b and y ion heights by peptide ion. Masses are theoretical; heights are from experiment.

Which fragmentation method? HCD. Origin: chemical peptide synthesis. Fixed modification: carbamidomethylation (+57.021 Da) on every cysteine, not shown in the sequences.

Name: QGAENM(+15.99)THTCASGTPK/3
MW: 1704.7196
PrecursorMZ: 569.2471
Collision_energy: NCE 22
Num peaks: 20
186.09 70 b2
244.17 90 y2
257.12 60 b3
386.17 20 b4
402.23 10 y4
411.19 50 y8^2+
443.18 20 b8^2+
479.72 130 y9^2+
489.27 70 y5
493.70 20 b9^2+
530.25 529 y10^2+
560.30 100 y6
603.77 529 y11^2+
660.79 999 y12^2+
720.33 40 y7
725.31 290 y13^2+
731.79 30 b14^2+
760.83 190 y14^2+
789.34 220 y15^2+
821.38 60 y8

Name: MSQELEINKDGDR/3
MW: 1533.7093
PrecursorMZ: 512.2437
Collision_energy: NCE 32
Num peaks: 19
175.12 200 y1
219.08 140 b2
295.65 30 y5^2+
347.17 360 y3
352.67 80 y6^2+
409.21 140 y7^2+
462.19 260 y4
473.73 140 y8^2+
476.18 20 b4
530.28 300 y9^2+
590.29 190 y5
594.80 370 y10^2+
658.83 180 y11^2+
702.34 999 y12^2+
704.33 450 y6
817.42 370 y7
946.46 320 y8
1059.54 220 y9
1188.59 160 y10

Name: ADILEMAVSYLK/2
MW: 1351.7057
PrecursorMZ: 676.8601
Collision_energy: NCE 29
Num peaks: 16
147.11 130 y1
187.07 90 b2
260.20 100 y2
300.16 709 b3
413.24 110 b4
423.26 100 y3
510.29 280 y4
542.28 90 b5
609.36 170 y5
673.32 40 b6
680.40 300 y6
744.36 60 b7
811.44 529 y7
940.48 999 y8
1053.56 589 y9
1166.65 70 y10

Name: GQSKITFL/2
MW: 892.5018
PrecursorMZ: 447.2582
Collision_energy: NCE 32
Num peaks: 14
132.10 999 y1
186.09 460 b2
273.12 100 b3
279.17 410 y2
308.18 20 b6^2+
311.20 180 y5^2+
380.22 50 y3
401.21 50 b4
493.30 20 y4
514.30 210 b5
615.35 340 b6
621.40 60 y5
708.43 340 y6
762.41 160 b7